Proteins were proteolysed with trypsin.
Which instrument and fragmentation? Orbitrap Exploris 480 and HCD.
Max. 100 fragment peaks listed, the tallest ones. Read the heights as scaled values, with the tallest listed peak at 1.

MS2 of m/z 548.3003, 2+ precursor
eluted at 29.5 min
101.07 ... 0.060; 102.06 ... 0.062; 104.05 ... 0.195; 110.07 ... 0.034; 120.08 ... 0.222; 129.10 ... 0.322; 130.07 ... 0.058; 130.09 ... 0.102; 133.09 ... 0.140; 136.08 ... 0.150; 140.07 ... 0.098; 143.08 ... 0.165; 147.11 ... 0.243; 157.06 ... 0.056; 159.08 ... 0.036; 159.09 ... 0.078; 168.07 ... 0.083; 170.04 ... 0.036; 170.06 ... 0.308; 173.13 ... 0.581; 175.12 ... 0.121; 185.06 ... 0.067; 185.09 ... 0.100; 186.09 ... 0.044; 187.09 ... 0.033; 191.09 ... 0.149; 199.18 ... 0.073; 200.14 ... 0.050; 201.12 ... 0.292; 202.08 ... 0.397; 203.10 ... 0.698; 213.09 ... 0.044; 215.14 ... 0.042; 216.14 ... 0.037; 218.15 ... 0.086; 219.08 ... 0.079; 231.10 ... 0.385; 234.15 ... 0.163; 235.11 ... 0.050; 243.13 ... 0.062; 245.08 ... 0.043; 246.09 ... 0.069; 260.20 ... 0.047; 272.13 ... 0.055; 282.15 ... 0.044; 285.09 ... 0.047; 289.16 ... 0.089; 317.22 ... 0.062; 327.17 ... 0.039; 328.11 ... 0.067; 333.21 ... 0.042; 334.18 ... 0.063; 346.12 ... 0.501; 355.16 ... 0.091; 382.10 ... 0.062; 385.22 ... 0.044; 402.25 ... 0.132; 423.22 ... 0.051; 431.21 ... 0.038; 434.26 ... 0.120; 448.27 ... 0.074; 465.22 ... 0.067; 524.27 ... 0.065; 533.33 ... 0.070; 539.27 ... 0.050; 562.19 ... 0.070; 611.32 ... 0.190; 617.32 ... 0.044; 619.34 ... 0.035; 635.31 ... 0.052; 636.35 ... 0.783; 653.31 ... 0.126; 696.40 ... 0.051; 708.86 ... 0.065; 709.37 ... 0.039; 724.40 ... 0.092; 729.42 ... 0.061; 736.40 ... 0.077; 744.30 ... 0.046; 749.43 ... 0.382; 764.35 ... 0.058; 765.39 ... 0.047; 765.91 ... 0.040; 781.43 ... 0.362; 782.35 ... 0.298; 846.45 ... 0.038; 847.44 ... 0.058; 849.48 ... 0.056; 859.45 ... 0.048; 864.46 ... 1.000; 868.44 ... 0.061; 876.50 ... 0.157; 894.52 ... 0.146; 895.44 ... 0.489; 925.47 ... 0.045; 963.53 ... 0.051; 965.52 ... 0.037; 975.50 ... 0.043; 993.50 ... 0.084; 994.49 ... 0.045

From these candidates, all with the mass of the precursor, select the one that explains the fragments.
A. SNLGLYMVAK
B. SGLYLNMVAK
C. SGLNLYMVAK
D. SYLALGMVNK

SNLGLYMVAK, choice A. b and y ions matched to peaks: 9 for A, 4 for B, 6 for C and 1 for D.

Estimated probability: 0.99
Fragment ions: 147.11 (y(1) +K), 218.15 (y(2) +A), 317.22 (y(3) +V), 448.27 (y(4) +M), 611.32 (y(5) +Y), 724.40 (y(6) +L), 781.43 (y(7) +G), 894.52 (y(8) +L), 202.08 (b(2) +SN), 129.10 (y(1)-H2O), 130.09 (y(1)-NH3), 200.14 (y(2)-H2O), 201.12 (y(2)-NH3), 185.06 (b(2)-NH3), 355.16 (b(4)-NH3), 104.05 (imm M), 136.08 (imm Y)
Likely interfering peptide: TEDLSFLNR/2 at m/z 547.78, with 175.12 (y(1)), 231.10 (b(2)), 289.16 (y(2)), 346.12 (b(3)), 402.25 (y(3)), 636.35 (y(5)), 749.43 (y(6)), 864.46 (y(7)), 993.50 (y(8))